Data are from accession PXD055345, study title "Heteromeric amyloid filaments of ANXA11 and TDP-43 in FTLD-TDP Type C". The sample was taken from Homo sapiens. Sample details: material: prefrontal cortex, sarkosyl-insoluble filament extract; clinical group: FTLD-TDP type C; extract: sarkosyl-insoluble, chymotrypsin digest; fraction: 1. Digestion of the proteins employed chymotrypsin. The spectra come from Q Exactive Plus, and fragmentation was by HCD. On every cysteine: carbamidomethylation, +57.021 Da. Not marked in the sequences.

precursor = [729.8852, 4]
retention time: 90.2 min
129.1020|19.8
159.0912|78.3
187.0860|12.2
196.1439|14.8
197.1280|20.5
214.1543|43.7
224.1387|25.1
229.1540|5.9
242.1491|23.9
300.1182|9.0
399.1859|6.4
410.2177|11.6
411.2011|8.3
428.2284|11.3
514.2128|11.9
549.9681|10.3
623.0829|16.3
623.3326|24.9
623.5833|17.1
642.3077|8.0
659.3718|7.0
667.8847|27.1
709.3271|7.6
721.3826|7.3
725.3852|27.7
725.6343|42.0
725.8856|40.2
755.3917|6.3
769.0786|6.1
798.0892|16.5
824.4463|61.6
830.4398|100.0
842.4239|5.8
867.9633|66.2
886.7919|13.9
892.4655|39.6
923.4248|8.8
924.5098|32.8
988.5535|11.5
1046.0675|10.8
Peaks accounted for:
y12++	667.8847
y15++	824.4463
y15+++	549.9681
y16++	867.9633
y17++	924.5098
y18++	988.5535
y18+++	659.3718
y19++	1046.0675
y21+++	769.0786
y22+++	798.0892
y23+++	830.4398
y23++++	623.0829
y24+++	892.4655
b2	242.1491
b3	428.2284
b2-H2O	224.1387
b3-H2O	410.2177
b3-NH3	411.2011
b6-H2O	709.3271
b8-H2O	923.4248
a2	214.1543
parent-NH3++++	725.6343
int. PSD	300.1182
int. PSDV	399.1859
int. PSDVD	514.2128
int. PSDVDK	642.3077
W immonium	159.0912
y23++++ isotope	623.3326
y23++++ 2nd isotope	623.5833
parent-NH3++++ isotope	725.8856
Possible identities:
#1 QLWPSDVDKLSPTDNLPRGSRAHITL	90%
Molecular formula: C128H206N38O40
Calculated monoisotopic mass: 2915.5254 Da
Mass error: -4.7 ppm
Matched intensity: 85%
Bond coverage: 10 of 25
Source protein: 2',3'-cyclic-nucleotide 3'-phosphodiesterase (CNP, P09543)
Residues: 308-333
Taxon: Homo sapiens
Measured neutral mass: 2915.512 Da
Residues whose order the peaks leave open: Q1-L2, D6-V7, P12-D14, N15-L26